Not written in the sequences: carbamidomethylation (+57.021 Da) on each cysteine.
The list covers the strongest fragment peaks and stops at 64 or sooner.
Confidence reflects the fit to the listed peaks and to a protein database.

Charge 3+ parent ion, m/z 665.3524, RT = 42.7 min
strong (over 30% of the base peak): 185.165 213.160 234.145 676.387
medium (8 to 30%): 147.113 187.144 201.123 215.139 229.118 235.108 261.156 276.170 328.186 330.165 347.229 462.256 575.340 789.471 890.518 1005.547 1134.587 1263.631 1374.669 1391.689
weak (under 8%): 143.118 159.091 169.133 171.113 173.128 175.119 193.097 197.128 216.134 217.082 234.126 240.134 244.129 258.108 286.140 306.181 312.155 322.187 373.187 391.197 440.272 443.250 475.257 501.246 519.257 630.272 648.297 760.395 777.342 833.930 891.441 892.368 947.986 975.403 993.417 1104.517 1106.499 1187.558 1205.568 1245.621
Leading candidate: VLDFKQEEDTITLDLSK
Probability: 99%
Runners-up: -
Chemical formula: C88H144N20O32; Theoretical neutral mass: 1993.0256 Da; Error: +4.9 ppm
Identified fragments:
m/z 147.113: y1
m/z 173.128: int. LS-CO
m/z 185.165: a2
m/z 187.144: int. TI-CO
m/z 197.128: int. TI-H2O
m/z 201.123: int. LS
m/z 213.160: b2
m/z 215.139: int. TI
m/z 216.134: y2-H2O
m/z 217.082: int. DT
m/z 229.118: int. LD
m/z 234.145: y2
m/z 258.108: int. QE
m/z 276.170: int. FK
m/z 312.155: int. DTI-H2O
m/z 328.186: b3
m/z 330.165: int. DTI
m/z 347.229: y3
m/z 391.197: int. DFK
m/z 443.250: int. ITLD
m/z 462.256: y4
m/z 475.257: b4
m/z 519.257: int. DFKQ
m/z 575.340: y5
m/z 676.387: y6
m/z 760.395: y13 2+
m/z 789.471: y7
m/z 833.930: y14 2+
m/z 890.518: y8
m/z 891.441: y15 2+
m/z 947.986: y16 2+
m/z 1005.547: y9
m/z 1104.517: b9
m/z 1134.587: y10
m/z 1187.558: b10-H2O
m/z 1205.568: b10
m/z 1245.621: y11-H2O
m/z 1263.631: y11
m/z 1374.669: y12-NH3
m/z 1391.689: y12

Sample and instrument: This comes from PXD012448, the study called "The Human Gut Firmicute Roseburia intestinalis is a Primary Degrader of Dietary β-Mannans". Sample origin: Roseburia intestinalis L1-82. Sample conditions: strain: L1-82; genome: PRJNA30005; medium: YCFA with 0.5% glucose; time: mid-exponential phase. The protein sample was treated with trypsin for digestion. Run on Q Exactive, fragmented with HCD.